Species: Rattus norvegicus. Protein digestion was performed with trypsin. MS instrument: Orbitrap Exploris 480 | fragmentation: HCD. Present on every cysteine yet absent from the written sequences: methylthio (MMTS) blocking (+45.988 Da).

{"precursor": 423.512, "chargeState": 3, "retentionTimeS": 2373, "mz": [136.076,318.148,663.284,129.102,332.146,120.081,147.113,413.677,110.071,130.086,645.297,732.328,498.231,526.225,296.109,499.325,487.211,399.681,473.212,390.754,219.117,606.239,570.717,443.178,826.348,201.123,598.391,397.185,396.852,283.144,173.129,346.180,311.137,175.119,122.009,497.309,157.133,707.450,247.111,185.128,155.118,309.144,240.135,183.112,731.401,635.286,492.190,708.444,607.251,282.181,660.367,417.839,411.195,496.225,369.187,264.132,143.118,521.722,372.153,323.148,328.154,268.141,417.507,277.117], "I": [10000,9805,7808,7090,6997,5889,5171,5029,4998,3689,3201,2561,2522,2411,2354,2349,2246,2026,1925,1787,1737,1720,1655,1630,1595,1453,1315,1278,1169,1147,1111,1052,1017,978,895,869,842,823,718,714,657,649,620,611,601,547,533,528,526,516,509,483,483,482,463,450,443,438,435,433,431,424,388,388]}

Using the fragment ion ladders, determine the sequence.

Taking the precursor at m/z 423.512 with its charge of 3+, we get a neutral mass of 1267.514 Da.

Stepping through the y ions from the C-terminus, beginning from water plus a proton (19.018):
y1 147.113: +128.095 = K
y2 296.109: +148.996 = C(+45.99)
y3 443.178: +147.069 = F
y4 606.239: +163.061 = Y
Last y ion to whole peptide (MH+): 662.28 = a stretch that the mass alone does not identify

Starting from a proton (1.007), the b series reads from the N-terminus:
b ion 268.141: +267.134 = a stretch that the mass alone does not identify
b ion 397.185: +129.044 = E
b ion 526.225: +129.040 = E
b ion 663.284: +137.059 = H
b ion 826.348: +163.064 = Y
Beyond the last b ion, up to the whole peptide (MH+, less water): 424.16 = a stretch that the mass alone does not identify

The steps fix <gap 267.134>EEHYFCK, where a mass stands for residues that they leave open.

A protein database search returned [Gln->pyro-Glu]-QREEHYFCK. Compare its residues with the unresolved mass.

The gap of 267.134 is [Gln->pyro-Glu]-QR, calculated 267.133.
Its calculated mass is 1267.511 Da, and the precursor gives 1267.514.

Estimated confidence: firm, 99%
Peak labels: 110.071 -> Imm-H, 120.081 -> Imm-F, 129.102 -> y1-H2O, 130.086 -> y1-NH3, 136.076 -> Imm-Y, 147.113 -> y1, 268.141 -> b2, 283.144 -> int. YF-CO, 296.109 -> y2, 311.137 -> int. YF, 332.146 -> b5++, 369.187 -> a3, 372.153 -> y5++, 397.185 -> b3, 413.677 -> b6++, 417.507 -> prec-H2O+++, 417.839 -> prec-NH3+++, 443.178 -> y3, 487.211 -> b7++, 492.190 -> y7-H2O++, 498.231 -> a4, 526.225 -> b4, 606.239 -> y4, 635.286 -> a5, 663.284 -> b5, 826.348 -> b6